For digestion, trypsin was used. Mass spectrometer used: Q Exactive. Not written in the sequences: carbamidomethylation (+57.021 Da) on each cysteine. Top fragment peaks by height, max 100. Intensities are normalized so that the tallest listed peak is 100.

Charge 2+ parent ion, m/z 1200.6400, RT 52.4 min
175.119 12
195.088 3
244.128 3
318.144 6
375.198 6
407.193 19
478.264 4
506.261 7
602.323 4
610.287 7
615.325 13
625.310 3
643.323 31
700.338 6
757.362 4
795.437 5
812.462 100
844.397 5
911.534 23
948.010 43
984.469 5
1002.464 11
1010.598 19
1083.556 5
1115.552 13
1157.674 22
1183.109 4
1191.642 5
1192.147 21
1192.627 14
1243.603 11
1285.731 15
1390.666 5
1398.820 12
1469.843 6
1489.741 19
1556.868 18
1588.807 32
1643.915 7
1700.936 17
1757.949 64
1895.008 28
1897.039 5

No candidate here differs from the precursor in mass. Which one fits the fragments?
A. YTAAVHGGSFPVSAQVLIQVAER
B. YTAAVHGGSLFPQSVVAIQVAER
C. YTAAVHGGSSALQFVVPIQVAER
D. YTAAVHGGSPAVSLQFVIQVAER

The peptide is YTAAVHGGSSALQFVVPIQVAER (C).

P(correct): 99%
Peak labels:
175.119 → y(1)
195.088 → int HG
244.128 → int TAA
318.144 → b(3)-H2O
375.198 → y(3)
407.193 → b(4)
478.264 → a(5)
506.261 → b(5)
602.323 → y(5)
615.325 → a(6)
625.310 → b(6)-H2O
643.323 → b(6)
700.338 → b(7)
757.362 → b(8)
795.437 → y(7)-NH3
812.462 → y(7)
844.397 → b(9)
911.534 → y(8)
948.010 → y(18)++
984.469 → b(11)-H2O
1002.464 → b(11)
1010.598 → y(9)
1115.552 → b(12)
1157.674 → y(10)
1191.642 → parent-H2O++
1243.603 → b(13)
1285.731 → y(11)
1390.666 → b(14)
1398.820 → y(12)
1469.843 → y(13)
1489.741 → b(15)
1556.868 → y(14)
1588.807 → b(16)
1643.915 → y(15)
1700.936 → y(16)
1757.949 → y(17)
1895.008 → y(18)